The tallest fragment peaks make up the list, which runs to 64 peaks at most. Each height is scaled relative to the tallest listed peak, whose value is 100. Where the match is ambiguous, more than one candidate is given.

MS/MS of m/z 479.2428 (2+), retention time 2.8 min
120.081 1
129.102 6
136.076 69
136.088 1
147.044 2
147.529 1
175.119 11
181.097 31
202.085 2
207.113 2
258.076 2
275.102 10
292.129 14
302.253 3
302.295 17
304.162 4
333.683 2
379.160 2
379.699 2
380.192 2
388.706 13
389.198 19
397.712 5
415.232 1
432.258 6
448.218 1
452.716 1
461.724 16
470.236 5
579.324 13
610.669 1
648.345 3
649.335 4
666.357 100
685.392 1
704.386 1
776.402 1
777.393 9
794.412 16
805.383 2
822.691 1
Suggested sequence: YQSFKER
Confidence: 99%
Chemical formula: C43H64N12O13
Calculated mass: 956.4716 Da
Mass error: -0.6 ppm
Intensity explained: 76%
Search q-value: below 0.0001
From protein: Spectrin alpha chain, erythrocytic 1 (SPTA1, P02549)
Protein positions: 35-41
Organism: Homo sapiens
Order not fixed by the main ion series: none
Fragment ions:
175.119 y1+
304.162 y2+
432.258 y3+
579.324 y4+
666.357 y5+
333.683 y5++
794.412 y6+
397.712 y6++
292.129 b2+
379.160 b3+
415.232 y3-NH3+
648.345 y5-H2O+
649.335 y5-NH3+
776.402 y6-H2O+
777.393 y6-NH3+
388.706 y6-H2O++
389.198 y6-NH3++
275.102 b2-NH3+
470.236 prec-H2O++
120.081 F immonium
136.076 Y immonium

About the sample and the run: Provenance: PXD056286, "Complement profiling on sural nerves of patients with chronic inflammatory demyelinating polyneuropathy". Species: Homo sapiens. Experimental condition: material: sural nerve. Digestion of the proteins employed trypsin. These are HCD spectra acquired on Q Exactive HF.